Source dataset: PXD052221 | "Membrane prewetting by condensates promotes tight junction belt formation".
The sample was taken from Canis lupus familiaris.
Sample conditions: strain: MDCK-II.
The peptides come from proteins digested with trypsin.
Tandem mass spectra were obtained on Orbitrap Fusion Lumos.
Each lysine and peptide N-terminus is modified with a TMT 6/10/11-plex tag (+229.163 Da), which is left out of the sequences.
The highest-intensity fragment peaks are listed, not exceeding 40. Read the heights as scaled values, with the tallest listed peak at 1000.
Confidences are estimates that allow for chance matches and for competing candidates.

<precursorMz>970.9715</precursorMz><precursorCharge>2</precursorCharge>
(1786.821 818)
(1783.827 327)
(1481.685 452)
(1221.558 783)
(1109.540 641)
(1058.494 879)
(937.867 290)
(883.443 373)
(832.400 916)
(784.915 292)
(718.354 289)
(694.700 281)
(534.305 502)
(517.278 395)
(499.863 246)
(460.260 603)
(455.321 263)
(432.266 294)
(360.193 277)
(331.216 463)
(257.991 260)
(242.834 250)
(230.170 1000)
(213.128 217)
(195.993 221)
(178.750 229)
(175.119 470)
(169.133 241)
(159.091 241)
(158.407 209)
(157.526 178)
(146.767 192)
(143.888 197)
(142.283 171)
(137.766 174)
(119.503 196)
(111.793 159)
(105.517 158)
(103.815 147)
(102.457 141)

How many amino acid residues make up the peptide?
Residue count: 14.

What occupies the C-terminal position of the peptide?
R, that is, arginine.

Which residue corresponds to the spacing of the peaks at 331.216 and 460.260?
The residue mass of glutamate (E) is 129.043, which matches the gap of 129.044.

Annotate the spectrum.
{"y1": 175.119, "y4": 534.305, "y6": 883.443, "y8": 1109.540, "y12": 1481.685, "b1": 331.216, "b2": 460.260, "b5": 718.354, "b6": 832.400, "b8": 1058.494, "b9": 1221.558, "y4-NH3": 517.278, "a2": 432.266, "internal PVY": 360.193, "imm W": 159.091, "intact tag": 230.170}

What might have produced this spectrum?
TESGNNPEYWPVYR [confident]

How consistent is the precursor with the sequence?
Theoretical m/z 970.9706; mass error +0.9 ppm.

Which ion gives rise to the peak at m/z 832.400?
m/z 832.400, ion b6, the first 6 residues (TESGNN), charge 1+.

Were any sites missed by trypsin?
None.